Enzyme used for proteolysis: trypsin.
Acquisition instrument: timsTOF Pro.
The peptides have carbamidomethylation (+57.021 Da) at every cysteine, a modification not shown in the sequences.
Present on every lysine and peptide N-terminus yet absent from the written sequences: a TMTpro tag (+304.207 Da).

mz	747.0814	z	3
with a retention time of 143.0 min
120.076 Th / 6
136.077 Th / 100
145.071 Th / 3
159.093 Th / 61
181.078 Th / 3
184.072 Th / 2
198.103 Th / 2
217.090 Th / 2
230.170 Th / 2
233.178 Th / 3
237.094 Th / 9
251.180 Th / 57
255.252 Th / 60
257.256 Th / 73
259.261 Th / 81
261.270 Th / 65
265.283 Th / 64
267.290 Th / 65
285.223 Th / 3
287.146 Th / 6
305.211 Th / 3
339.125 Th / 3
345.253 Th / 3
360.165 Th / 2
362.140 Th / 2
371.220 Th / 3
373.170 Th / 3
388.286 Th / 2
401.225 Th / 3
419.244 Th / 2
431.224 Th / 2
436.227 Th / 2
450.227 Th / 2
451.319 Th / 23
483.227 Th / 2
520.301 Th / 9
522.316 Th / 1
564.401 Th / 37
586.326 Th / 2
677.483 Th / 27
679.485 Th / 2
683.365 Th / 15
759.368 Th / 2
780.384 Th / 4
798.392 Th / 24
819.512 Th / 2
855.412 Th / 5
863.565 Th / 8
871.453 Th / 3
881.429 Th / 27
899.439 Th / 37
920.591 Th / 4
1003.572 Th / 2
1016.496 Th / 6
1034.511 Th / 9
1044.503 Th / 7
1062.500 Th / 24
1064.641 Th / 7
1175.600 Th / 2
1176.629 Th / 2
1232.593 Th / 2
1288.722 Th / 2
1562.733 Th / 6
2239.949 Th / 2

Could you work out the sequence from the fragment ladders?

Precursor m/z = 747.0814, charge = 3+, neutral mass = 2238.222 Da.

y series read C-terminus first; origin at water plus a proton (19.018):
y1 451.319: +432.301 = K(+304.21)
y2 564.401: +113.082 = L/I
y3 677.483: +113.082 = L/I
y4 863.565: +186.082 = W
y5 920.591: +57.026 = G
y7 1064.641: +144.050 = a gap, perhaps G + S
MH+ minus the last y ion: 1174.59 = an unread stretch

Beginning at a proton (1.007), read the b ions from the N-terminus:
b? 520.301: +519.294 = a gap, perhaps N + T, or Q + S, after taking off the terminal +304.21
b? 683.365: +163.064 = Y
b? 798.392: +115.027 = D
b? 899.439: +101.047 = T
b? 1062.500: +163.061 = Y
b? 1175.600: +113.100 = L/I

Sequence with mass gaps: [gap 519.294]YDTYL[gap 144.050]GWLLK. L = Leu or Ile.

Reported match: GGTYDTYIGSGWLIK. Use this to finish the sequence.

Gap 519.294 -> (tmtpro)-GGT (519.298)
Gap 144.050 -> GS (144.053)
Peptide mass: 2238.218 Da (calculated).

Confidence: almost certain
Peak labels:
| m/z | ion |
|---|---|
| 136.077 | Imm-Y |
| 159.093 | Imm-W |
| 305.211 | cleaved tag |
| 451.319 | y1 |
| 520.301 | b3 |
| 564.401 | y2 |
| 677.483 | y3 |
| 683.365 | b4 |
| 780.384 | b5-18 |
| 798.392 | b5 |
| 863.565 | y4 |
| 881.429 | b6-18 |
| 899.439 | b6 |
| 920.591 | y5 |
| 1034.511 | a7 |
| 1044.503 | b7-18 |
| 1062.500 | b7 |
| 1064.641 | y7 |
| 1175.600 | b8 |
| 1232.593 | b9 |
| 1562.733 | b12 |